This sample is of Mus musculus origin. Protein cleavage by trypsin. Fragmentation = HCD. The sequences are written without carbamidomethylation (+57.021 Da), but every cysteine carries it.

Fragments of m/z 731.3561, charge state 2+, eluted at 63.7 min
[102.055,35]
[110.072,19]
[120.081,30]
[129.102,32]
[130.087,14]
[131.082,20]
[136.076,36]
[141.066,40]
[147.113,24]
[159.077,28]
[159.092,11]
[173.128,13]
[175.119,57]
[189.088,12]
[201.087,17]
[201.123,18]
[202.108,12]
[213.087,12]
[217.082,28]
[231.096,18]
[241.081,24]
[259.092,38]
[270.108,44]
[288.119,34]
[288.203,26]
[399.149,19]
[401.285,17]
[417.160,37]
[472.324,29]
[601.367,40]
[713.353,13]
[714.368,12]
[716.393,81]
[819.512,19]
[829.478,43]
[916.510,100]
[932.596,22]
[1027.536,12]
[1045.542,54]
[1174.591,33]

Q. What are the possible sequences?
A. {"GTEEESLDEALLR": "very high, 99%"}

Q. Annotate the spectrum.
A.
175.119 y_1
288.203 y_2
401.285 y_3
472.324 y_4
601.367 y_5
716.393 y_6
829.478 y_7
916.510 y_8
1045.542 y_9
1174.591 y_10
159.077 b_2
288.119 b_3
417.160 b_4
1027.536 y_9-H2O
141.066 b_2-H2O
270.108 b_3-H2O
399.149 b_4-H2O
131.082 a_2
173.128 int(SL-CO)
189.088 int(ES-CO)
201.087 int(EA)
201.123 int(SL)
213.087 int(TE-H2O)
217.082 int(ES)
231.096 int(TE)
241.081 int(EE-H2O)
259.092 int(EE)
102.055 E immonium

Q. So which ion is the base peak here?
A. Peak m/z 916.510 -> y_8: the last 8 residues (SLDEALLR), charge 1+.

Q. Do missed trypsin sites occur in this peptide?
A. There are none.

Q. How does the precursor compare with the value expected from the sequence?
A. Taking 731.3570 as the calculated m/z, the error equals -1.2 ppm.

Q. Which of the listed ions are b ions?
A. b2, b3 and b4.